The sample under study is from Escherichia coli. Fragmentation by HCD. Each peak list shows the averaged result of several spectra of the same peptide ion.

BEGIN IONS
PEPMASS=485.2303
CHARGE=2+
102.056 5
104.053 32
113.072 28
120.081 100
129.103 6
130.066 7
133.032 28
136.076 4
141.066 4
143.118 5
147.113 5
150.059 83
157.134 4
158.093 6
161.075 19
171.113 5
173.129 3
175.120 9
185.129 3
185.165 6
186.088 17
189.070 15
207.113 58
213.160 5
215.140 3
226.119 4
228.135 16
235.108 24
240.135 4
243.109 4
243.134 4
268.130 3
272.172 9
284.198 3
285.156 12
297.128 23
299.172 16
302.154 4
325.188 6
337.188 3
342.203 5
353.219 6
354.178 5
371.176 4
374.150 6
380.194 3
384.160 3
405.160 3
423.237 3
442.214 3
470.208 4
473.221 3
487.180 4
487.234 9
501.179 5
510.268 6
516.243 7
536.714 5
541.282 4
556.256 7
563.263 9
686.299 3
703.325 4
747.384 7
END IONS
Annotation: y1 150.059, y2 297.128, y3 384.160, b2 189.070, b3 302.154, b5 487.234, b5-NH3 470.208, a2 161.075, internal AV-CO 143.118, internal NA-CO 158.093, internal AV 171.113, internal NA 186.088, internal SF-CO 207.113, internal IN 228.135, internal SF 235.108, internal NAV 285.156, internal INA 299.172, Imm-M 104.053, Imm-F 120.081
Interpretation: GMINAVSFM
Certainty: almost certain, 99%
Modified residues: none; Calculated mass: 968.4460 Da; Explained intensity: 63%; Organism: Escherichia coli; Residues whose order the peaks leave open: G1-M2, N4-A5